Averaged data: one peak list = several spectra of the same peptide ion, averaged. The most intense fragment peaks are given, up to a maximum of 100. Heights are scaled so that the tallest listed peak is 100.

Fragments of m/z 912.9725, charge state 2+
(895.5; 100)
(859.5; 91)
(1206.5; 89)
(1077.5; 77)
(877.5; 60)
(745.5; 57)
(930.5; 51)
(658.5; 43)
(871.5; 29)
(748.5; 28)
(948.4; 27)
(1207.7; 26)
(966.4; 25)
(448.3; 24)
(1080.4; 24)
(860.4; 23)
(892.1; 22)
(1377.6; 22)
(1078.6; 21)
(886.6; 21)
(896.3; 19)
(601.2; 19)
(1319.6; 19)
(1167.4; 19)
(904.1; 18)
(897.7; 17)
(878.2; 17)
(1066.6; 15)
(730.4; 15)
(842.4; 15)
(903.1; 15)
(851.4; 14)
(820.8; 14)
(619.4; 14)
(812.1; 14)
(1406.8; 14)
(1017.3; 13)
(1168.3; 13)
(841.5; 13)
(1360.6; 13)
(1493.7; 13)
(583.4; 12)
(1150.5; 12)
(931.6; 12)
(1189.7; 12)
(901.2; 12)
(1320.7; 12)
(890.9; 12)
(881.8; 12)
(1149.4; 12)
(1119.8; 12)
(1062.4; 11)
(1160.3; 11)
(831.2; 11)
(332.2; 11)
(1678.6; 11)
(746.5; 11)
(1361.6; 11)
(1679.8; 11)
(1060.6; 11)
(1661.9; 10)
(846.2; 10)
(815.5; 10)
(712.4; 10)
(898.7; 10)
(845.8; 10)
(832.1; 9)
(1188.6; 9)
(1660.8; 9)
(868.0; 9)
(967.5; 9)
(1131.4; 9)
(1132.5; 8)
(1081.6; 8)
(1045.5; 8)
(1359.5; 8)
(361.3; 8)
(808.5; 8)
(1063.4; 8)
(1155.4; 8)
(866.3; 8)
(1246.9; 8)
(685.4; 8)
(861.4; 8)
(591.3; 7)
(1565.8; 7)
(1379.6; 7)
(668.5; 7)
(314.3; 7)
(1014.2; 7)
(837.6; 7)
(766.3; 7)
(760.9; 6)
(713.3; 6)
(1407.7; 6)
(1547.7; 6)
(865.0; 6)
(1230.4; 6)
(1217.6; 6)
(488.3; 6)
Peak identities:
361.3: y(3) +TIK
448.3: y(4) +S
658.5: y(6) +PI
745.5: y(7) +S
859.5: y(8) +N
930.5: y(9) +A
1077.5: y(10) +F
1206.5: y(11) +E
1319.6: y(12) +I
1406.8: y(13) +S
1493.7: y(14) +S
332.2: b(3) +SPF
619.4: b(6) +SSI
748.5: b(7) +E
895.5: b(8) +F
966.4: b(9) +A
1080.4: b(10) +N
1167.4: b(11) +S
1377.6: b(13) +PI
1565.8: b(15) +ST
1678.6: b(16) +I
841.5: y(8)-H2O
842.4: y(8)-NH3
1060.6: y(10)-NH3
1188.6: y(11)-H2O
314.3: b(3)-H2O
488.3: b(5)-H2O
601.2: b(6)-H2O
730.4: b(7)-H2O
877.5: b(8)-H2O
948.4: b(9)-H2O
1062.4: b(10)-H2O
1149.4: b(11)-H2O
1150.5: b(11)-NH3
1359.5: b(13)-H2O
1360.6: b(13)-NH3
1547.7: b(15)-H2O
1660.8: b(16)-H2O
591.3: a(6)
904.1: p-H2O++
746.5: y(7) isotope
860.4: y(8) isotope
931.6: y(9) isotope
967.5: b(9) isotope
1078.6: y(10) isotope
1081.6: b(10) isotope
1168.3: b(11) isotope
1207.7: y(11) isotope
1320.7: y(12) isotope
1361.6: b(13)-NH3 isotope
1407.7: y(13) isotope
Peptide: SPFSSIEFANSPISTIK (prob. 99%)
PTMs: none; Monoisotopic mass: 1823.9305 Da; From protein: Uncharacterized protein C1734.10c (SPBC1734.10c, O74751); Residues: 251-267; Species: Schizosaccharomyces pombe

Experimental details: Taxonomy: Schizosaccharomyces pombe. Fragmentation was carried out by CID. Fragment tolerance: 0.5 m/z.